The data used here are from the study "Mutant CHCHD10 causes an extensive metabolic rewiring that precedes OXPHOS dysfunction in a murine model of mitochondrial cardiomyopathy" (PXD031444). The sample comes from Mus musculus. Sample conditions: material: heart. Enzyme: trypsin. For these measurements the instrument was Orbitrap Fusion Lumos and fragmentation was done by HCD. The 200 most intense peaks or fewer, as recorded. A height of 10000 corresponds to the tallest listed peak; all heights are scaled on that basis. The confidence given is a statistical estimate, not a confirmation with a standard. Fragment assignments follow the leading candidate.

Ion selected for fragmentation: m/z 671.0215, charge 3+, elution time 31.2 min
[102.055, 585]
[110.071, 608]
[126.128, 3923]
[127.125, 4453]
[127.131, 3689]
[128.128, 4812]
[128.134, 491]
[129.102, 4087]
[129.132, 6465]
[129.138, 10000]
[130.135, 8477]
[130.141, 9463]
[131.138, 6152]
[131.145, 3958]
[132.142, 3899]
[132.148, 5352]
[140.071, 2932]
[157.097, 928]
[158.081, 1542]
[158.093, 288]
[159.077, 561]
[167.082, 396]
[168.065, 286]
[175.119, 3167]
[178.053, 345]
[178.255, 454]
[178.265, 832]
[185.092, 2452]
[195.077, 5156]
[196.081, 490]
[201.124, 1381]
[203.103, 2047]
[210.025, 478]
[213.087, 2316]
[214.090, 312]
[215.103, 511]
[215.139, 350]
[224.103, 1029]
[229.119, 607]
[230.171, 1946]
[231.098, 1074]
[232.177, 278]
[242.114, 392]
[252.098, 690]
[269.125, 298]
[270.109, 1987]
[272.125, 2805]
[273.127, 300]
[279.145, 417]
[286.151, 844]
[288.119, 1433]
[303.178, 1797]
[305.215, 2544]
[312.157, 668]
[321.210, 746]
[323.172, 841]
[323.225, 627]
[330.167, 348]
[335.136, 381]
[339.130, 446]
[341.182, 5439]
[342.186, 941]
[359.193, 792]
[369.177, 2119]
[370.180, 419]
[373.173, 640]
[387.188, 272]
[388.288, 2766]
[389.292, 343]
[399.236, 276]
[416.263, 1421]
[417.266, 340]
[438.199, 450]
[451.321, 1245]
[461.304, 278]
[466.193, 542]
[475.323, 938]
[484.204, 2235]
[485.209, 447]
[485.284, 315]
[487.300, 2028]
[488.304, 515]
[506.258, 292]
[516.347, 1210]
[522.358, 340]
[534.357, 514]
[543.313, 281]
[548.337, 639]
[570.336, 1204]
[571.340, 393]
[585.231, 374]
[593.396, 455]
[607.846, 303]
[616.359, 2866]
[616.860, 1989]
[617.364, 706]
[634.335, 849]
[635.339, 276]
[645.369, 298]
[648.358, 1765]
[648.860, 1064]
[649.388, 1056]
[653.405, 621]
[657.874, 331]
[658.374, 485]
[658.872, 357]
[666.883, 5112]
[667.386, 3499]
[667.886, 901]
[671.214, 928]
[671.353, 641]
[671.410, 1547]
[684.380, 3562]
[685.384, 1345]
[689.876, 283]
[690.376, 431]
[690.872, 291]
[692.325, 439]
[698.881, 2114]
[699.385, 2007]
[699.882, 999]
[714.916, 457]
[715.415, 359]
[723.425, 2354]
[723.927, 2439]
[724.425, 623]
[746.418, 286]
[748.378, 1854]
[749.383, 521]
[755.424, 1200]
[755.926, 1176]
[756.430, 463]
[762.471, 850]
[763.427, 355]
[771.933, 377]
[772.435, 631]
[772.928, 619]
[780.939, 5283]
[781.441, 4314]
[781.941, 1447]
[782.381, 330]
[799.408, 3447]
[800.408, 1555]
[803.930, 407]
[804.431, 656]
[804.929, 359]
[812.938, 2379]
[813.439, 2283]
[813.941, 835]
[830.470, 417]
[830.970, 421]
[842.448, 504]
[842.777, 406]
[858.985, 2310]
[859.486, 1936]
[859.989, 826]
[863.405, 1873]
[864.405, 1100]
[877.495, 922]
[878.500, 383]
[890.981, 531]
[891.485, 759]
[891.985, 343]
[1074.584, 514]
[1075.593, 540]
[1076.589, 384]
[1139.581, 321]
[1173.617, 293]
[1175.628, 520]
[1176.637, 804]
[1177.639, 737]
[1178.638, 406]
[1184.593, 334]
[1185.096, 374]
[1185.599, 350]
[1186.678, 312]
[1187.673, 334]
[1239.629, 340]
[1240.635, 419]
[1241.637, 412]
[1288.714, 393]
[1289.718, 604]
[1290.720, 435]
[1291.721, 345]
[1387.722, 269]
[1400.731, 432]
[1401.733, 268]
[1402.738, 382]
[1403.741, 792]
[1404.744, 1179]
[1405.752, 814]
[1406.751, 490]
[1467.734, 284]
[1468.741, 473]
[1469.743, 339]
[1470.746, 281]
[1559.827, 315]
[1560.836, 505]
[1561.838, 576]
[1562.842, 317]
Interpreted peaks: y1+ = 175.119; y2+ = 303.178; y3+ = 416.263; y4+ = 487.300; y5+ = 634.335; y6+ = 748.378; y7+ = 863.405; y8++ = 648.358; y9++ = 698.881; y10++ = 755.424; y11++ = 812.938; y13++ = 890.981; b2+ = 231.098; b3+ = 288.119; b4+ = 387.188; y1-NH3+ = 158.093; y2-NH3+ = 286.151; y3-NH3+ = 399.236; y5-CH4SO+ = 570.336; y6-CH4SO+ = 684.380; y7-CH4SO+ = 799.408; y8-CH4SO++ = 616.359; y9-CH4SO++ = 666.883; y9-H2O++ = 689.876; y10-CH4SO++ = 723.425; y10-H2O++ = 746.418; y11-CH4SO++ = 780.939; y11-H2O++ = 803.930; y11-NH3++ = 804.431; y13-CH4SO++ = 858.985; b2-H2O+ = 213.087; b3-H2O+ = 270.109; b4-H2O+ = 369.177; b5-H2O+ = 484.204; a1+ = 102.055; a2+ = 203.103; a4+ = 359.193; internal GVD = 272.125; internal DLT-H2O = 312.157; internal DLT = 330.167; internal TGVD = 373.173; internal TK[+304.2071]D = 649.388; internal DLTK[+304.2071] = 762.471; internal TK[+304.2071]DN = 763.427; intact tag = 305.215; reporter ion = 126.128; reporter ion = 127.125; reporter ion = 127.131; reporter ion = 128.128; reporter ion = 128.134; reporter ion = 129.132; reporter ion = 129.138; reporter ion = 130.135; reporter ion = 130.141; reporter ion = 131.138; reporter ion = 131.145; reporter ion = 132.142; reporter ion = 132.148; b2-H2O+ M+1 = 214.090; internal GVD M+1 = 273.127; b4-H2O+ M+1 = 370.180; y3+ M+1 = 417.266; b5-H2O+ M+1 = 485.209; y4+ M+1 = 488.304; y5-CH4SO+ M+1 = 571.340; y8-CH4SO++ M+1 = 616.860; y8-CH4SO++ M+2 = 617.364; y5+ M+1 = 635.339; y8++ M+1 = 648.860; y9-CH4SO++ M+1 = 667.386; y9-CH4SO++ M+2 = 667.886; y6-CH4SO+ M+1 = 685.384; y9-H2O++ M+1 = 690.376; y9-H2O++ M+2 = 690.872; y9++ M+1 = 699.385; y9++ M+2 = 699.882; y10-CH4SO++ M+1 = 723.927; y10-CH4SO++ M+2 = 724.425; y6+ M+1 = 749.383; y10++ M+1 = 755.926; y10++ M+2 = 756.430; y11-CH4SO++ M+1 = 781.441; y11-CH4SO++ M+2 = 781.941; y7-CH4SO+ M+1 = 800.408; y11-NH3++ M+1 = 804.929; y11++ M+1 = 813.439; y11++ M+2 = 813.941; y13-CH4SO++ M+1 = 859.486; y13-CH4SO++ M+2 = 859.989; y7+ M+1 = 864.405; y13++ M+1 = 891.485; y13++ M+2 = 891.985
Call: ETGVDLTK[+304.2071]DNM[+15.9949]ALQR
Posterior probability: 0.99
Elemental formula: C77[13C]7H144N22[15N]2O30S
Calculated monoisotopic mass: 2010.0376 Da
Precursor mass error: +2.5 ppm
Bond coverage: 13 of 14
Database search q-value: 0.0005
From protein: Stress-70 protein, mitochondrial (Hspa9, P38647)
Organism: Mus musculus
Measured neutral mass: 2010.043 Da
Order not shown by the fragments: E1-T2